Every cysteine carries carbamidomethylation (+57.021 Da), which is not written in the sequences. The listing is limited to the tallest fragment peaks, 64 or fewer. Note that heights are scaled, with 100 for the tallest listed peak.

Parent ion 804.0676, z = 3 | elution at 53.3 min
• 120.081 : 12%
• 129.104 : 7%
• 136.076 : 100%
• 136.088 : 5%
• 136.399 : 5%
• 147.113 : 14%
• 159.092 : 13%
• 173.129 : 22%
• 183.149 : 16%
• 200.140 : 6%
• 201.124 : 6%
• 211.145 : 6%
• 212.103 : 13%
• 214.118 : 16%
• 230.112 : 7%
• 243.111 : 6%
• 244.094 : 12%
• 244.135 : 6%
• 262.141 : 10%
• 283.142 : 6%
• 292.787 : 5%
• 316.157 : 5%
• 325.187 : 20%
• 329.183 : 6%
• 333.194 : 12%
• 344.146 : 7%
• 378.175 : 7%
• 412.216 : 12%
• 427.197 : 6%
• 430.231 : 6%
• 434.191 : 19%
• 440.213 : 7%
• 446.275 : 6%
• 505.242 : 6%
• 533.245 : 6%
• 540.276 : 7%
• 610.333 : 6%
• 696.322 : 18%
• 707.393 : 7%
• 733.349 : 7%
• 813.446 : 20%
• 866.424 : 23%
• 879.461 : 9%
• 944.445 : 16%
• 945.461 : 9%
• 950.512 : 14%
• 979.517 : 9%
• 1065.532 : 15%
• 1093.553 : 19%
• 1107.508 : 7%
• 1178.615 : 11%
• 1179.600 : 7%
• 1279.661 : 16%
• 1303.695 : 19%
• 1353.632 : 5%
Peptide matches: {"VNEPVAGNYYPINLGIYVGDDK": 0.99}
Modified residues: none; Molecular formula: C110H164N26O35; Intensity explained: 52%; From protein: Alpha-mannosidase (OLEA9_A112266, A0A8S0RG03); Neutral mass: 2409.181 Da
Ions assigned:
y1: 147.113
y2: 262.141
y4: 434.191
y6: 696.322
y8: 866.424
y9: 979.517
y10: 1093.553
y12: 1303.695
b2: 214.118
b4: 440.213
b9: 944.445
b10: 1107.508
y1-18: 129.104
PI-28 internal: 183.149
PI internal: 211.145
AGN internal: 243.111
NE internal: 244.094
PIN internal: 325.187
immonium Y: 136.076

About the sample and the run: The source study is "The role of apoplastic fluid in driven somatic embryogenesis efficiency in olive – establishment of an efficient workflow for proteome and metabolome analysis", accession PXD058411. The biological source of the sample is Olea europaea subsp. europaea. Experimental condition: strain: cultivar Galega vulgar, embryogenic line; material: conditioned culture medium (secretome). For digestion, trypsin was used. The instrument was Orbitrap Exploris 240.